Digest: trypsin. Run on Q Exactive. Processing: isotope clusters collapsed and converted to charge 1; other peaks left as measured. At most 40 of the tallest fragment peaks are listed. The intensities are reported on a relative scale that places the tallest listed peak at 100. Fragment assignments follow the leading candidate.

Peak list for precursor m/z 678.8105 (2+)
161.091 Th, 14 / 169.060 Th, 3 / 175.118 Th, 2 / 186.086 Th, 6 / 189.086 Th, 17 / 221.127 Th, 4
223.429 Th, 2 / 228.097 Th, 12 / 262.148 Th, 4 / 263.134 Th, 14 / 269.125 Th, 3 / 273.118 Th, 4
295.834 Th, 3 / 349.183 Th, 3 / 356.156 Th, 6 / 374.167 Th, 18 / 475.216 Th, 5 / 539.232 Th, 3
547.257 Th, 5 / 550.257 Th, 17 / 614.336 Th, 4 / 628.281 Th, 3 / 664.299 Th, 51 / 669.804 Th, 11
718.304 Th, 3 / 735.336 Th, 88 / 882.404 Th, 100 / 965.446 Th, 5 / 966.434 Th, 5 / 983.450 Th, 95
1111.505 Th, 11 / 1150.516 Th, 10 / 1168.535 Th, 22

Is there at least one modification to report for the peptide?
Modifications to report: none.

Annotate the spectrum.
y1 (175.118); y2 (262.148); y3 (349.183); y5 (550.257); y6 (664.299); y7 (735.336); y8 (882.404); y9 (983.450); y10 (1111.505); y11 (1168.535); y12++ (628.281); b2 (189.086); b4 (374.167); b5 (475.216); y7-NH3 (718.304); y9-H2O (965.446); y9-NH3 (966.434); y10-H2O++ (547.257); y11-H2O (1150.516); b3-H2O (228.097); b4-H2O (356.156); a2 (161.091); precursor-H2O++ (669.804); internal GQ (186.086); internal SGQ (273.118)

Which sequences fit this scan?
{"TSGQTFANSNSSR": "99%"}